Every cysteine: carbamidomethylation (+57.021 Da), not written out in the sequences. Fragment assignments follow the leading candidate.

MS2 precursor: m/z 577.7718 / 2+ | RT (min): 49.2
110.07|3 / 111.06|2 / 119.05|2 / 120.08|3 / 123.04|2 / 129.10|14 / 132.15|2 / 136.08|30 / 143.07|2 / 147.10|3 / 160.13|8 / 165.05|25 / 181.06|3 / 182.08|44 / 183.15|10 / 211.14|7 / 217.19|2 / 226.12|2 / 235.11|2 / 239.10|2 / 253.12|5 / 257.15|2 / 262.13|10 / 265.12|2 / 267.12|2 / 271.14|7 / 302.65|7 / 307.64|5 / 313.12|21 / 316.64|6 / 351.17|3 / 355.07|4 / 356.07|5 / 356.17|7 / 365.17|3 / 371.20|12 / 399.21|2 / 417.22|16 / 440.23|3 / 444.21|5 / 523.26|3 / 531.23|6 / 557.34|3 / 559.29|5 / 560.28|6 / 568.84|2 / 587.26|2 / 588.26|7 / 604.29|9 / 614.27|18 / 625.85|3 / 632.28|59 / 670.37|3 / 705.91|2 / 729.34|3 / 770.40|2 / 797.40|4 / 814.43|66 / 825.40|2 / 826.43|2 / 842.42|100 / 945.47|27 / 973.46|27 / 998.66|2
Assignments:
136.08	imm Y
182.08	y1
183.15	internal PL-CO
211.14	internal PL
307.64	b5-H2O++
313.12	y2
316.64	b5++
356.17	b6-H2O++
365.17	b6++
371.20	b3
523.26	y4
531.23	b4
604.29	a5
614.27	b5-H2O
632.28	b5
729.34	b6
814.43	a7
825.40	b7-NH3
842.42	b7
945.47	a8
973.46	b8
First choice: RVDCTPLMY (almost certain)
Precursor mass error: +2.6 ppm
Intensity explained: 71%
Bonds covered: 6 of 8
Residues the ladder does not order: R1-D3

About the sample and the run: The sample was sourced from Homo sapiens. Recorded for this sample: strain: BT245; material: cells; genotype: H3K27M mutant (parental); health: diffuse midline glioma, H3K27-altered; treatment: untreated; medium: tumour stem medium; extract: HLA class I immunoprecipitation (W6/32). Protease digestion: not performed. Instrument: Orbitrap Exploris 480, HCD.